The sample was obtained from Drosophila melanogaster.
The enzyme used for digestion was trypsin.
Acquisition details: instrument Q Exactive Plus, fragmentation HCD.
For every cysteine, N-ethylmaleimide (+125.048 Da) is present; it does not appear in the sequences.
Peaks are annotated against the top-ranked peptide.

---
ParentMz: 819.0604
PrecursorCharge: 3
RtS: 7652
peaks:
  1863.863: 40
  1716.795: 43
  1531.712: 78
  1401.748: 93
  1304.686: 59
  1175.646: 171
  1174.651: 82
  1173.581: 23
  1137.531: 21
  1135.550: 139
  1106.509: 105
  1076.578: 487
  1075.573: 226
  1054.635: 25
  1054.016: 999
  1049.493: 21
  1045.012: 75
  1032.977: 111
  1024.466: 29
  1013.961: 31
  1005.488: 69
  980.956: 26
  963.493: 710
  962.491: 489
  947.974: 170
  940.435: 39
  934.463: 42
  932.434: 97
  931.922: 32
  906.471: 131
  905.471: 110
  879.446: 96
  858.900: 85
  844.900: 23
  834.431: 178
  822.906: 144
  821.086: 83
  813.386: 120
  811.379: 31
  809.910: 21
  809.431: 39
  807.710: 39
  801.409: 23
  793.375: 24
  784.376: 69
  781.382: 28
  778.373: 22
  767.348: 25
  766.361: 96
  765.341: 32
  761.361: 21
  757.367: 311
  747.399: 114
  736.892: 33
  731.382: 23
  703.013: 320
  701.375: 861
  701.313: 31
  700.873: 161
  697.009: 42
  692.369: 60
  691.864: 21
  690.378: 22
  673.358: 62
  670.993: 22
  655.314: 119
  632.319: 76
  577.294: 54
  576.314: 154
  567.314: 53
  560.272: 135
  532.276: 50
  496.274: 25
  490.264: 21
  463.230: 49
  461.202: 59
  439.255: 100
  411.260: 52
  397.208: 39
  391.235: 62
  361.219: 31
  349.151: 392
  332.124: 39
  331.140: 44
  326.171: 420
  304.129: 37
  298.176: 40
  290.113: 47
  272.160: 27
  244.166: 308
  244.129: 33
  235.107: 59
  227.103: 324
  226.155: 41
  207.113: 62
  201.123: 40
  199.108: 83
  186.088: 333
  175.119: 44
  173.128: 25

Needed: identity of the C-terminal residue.
K, lysine.

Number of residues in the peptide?
It has 21 residues.

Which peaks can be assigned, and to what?
244.166 [y2 +PK] | 391.235 [y3 +F] | 576.314 [y5 +GQ] | 778.373 [y7 +SD] | 934.463 [y9 +GV] | 1049.493 [y10 +D] | 1531.712 [y13 +YYR] | 766.361 [y13++] | 822.906 [y14++ +I] | 879.446 [y15++ +I] | 947.974 [y16++ +H] | 1005.488 [y17++ +D] | 1054.016 [y18++ +P] | 703.013 [y18+++] | 1135.550 [y19++ +Y] | 757.367 [y19+++] | 186.088 [b2 +NA] | 349.151 [b3 +Y] | 811.379 [b7] | 761.361 [b12++] | 940.435 [b16++] | 1032.977 [b18++ +GQ] | 1106.509 [b19++ +F] | 226.155 [y2-H2O] | 1045.012 [y18-H2O++] | 331.140 [b3-H2O] | 332.124 [b3-NH3] | 931.922 [b16-NH3++] | 1024.466 [b18-NH3++] | 813.386 [precursor-NH3+++] | 244.129 [int GVS] | 463.230 [int PDHI]

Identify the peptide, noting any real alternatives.
NAYPDHIIYYRDGVSDGQFPK 99%
Further peaks fit a co-eluting peptide: YAPEVIGASGISESVR (2+, m/z 817.92): 175.119 [y1] | 235.107 [b2] | 361.219 [y3] | 461.202 [b4] | 490.264 [y4] | 560.272 [b5] | 577.294 [y5] | 673.358 [b6] | 690.378 [y6] | 747.399 [y7] | 834.431 [y8] | 905.471 [y9] | 962.491 [y10] | 1075.573 [y11] | 1174.651 [y12]